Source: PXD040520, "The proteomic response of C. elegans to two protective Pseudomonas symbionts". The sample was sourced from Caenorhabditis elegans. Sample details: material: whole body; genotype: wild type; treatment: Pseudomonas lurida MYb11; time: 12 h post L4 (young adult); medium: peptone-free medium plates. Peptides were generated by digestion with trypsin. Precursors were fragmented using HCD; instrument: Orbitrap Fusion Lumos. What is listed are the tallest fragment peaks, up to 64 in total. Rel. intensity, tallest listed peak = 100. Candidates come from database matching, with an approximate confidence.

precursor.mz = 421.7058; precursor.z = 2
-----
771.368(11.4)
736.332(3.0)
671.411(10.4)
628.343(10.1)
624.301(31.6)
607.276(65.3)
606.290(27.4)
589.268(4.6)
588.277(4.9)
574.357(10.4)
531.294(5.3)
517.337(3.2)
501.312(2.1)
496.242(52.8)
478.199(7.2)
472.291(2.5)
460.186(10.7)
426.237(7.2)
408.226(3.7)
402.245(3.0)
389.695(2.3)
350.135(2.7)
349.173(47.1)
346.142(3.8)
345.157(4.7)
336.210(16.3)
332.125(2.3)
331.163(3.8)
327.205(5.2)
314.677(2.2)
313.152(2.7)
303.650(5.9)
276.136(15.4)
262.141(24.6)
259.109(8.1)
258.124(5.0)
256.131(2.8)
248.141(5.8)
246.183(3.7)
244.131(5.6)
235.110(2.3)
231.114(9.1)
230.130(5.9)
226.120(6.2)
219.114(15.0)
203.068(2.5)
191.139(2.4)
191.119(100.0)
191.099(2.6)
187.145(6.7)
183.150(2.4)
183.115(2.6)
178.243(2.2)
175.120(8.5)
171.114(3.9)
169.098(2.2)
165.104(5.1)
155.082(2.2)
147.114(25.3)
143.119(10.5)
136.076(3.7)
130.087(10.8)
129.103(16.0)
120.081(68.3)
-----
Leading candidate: AFQFSDK (confidence 99%)
Modified residues: none
Monoisotopic mass: 841.3970 Da
Matched intensity: 72%
Backbone bonds with an ion: 6 of 6
Protein: Probable peroxiredoxin prdx-3 (prdx-3, Q21824)
Protein positions: 188-194
Protein's organism: Caenorhabditis elegans
Peak labels:
- immonium F, 120.081
- y1-18, 129.103
- y1-17, 130.087
- y1, 147.114
- a2, 191.119
- int SD, 203.068
- b2, 219.114
- int FS, 235.110
- y2-18, 244.131
- int FQ-28, 248.141
- y2, 262.141
- int FQ, 276.136
- y5-18^2+, 303.650
- y3-18, 331.163
- int FSD-18, 332.125
- y3, 349.173
- int FSD, 350.135
- int QFSD, 478.199
- y4, 496.242
- y5-18, 606.290
- y5-17, 607.276
- y5, 624.301
- y6, 771.368